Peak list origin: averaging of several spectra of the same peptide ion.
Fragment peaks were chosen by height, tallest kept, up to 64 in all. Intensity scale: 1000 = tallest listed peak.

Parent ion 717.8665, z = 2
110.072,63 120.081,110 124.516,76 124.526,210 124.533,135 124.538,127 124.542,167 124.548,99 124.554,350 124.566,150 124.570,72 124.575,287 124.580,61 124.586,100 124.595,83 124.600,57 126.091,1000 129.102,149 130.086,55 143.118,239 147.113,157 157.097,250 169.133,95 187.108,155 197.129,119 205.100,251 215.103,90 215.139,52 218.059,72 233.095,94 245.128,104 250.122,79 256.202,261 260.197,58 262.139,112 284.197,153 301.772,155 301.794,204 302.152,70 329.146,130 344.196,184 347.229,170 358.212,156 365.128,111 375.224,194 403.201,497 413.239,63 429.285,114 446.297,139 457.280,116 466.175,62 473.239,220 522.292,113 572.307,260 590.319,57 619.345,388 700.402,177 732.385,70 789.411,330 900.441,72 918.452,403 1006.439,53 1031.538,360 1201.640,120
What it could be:
1) TMK(+43.01)LEGGNDVSLK [high]
Mods: carbamylation on K3; Molecular formula: C59H103N17O22S; Intensity explained: 23%
Peak annotations: y(9) 918.45; y(10) 1031.54; y(8) 789.41; a(2) 205.10; y(3) 347.23; y(1) 147.11; y(1)-H2O 129.10; y(4) 446.30; int. NDV 329.15; b(2) 233.10; y(9)-H2O 900.44; y(7) 732.39; y(2) 260.20; y(1)-NH3 130.09

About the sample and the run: The sample is from Escherichia coli. Fragmentation method: HCD.